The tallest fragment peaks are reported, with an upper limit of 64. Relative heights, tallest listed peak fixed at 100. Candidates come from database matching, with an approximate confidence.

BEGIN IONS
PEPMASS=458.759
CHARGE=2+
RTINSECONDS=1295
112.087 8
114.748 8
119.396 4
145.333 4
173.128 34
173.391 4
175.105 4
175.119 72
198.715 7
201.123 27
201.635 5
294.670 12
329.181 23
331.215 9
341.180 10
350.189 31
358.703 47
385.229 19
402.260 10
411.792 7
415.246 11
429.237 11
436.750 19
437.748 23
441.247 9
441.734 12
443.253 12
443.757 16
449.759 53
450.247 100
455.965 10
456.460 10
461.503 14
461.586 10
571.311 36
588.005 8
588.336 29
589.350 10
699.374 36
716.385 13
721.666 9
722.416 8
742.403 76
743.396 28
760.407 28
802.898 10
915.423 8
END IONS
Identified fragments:
175.12: y1
331.22: y2
402.26: y3
588.34: y4
294.67: y4^2
716.39: y5
358.70: y5^2
415.25: y6^2
201.12: b2
329.18: b3
742.40: b6
385.23: y3-17
571.31: y4-17
699.37: y5-17
350.19: y5-17^2
173.13: a2
449.76: parent-18^2
450.25: parent-17^2
112.09: imm. R-17
Putative peptide: SLQWARR (99%)
Mods: none
Chemical formula: C40H65N15O10
Calculated monoisotopic mass: 915.5039 Da
Cleavages seen: 6 of 6
Measured neutral mass: 915.503 Da

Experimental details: Recorded for this sample: run type: standard. The data were collected using HCD fragmentation. Source: synthetic peptides.